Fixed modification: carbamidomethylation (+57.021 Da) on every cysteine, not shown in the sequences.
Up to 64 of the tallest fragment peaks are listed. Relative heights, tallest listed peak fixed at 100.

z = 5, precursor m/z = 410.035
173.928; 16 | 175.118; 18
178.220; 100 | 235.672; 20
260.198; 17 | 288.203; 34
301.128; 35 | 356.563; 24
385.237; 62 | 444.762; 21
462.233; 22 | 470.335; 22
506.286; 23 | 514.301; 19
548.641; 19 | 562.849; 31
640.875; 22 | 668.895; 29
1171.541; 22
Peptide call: IGTLHTSPDLK[GG]VRPELR
Certainty: 0.90
Other contenders: none
Matched intensity: 35%; Organism: Homo sapiens; Precursor neutral mass: 2045.139 Da; Order not shown by the fragments: I1-S7, P8-D9, L10-K11, V12-R13, P14-E15
Assigned peaks: y6^2 (385.237), y2 (288.203), y8^2 (562.849), y10^2 (668.895), y4 (514.301), y1 (175.118)

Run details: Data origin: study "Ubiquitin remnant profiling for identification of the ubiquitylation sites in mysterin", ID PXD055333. The sample material stems from Homo sapiens. Recorded for this sample: strain: HEK293T; material: cells; genotype: mysterin RING finger mutant (H4014N) overexpression; extract: K-ε-GG ubiquitin remnant peptide enrichment. Proteolysis was carried out with trypsin. For these measurements the instrument was Orbitrap Fusion Lumos and fragmentation was done by HCD.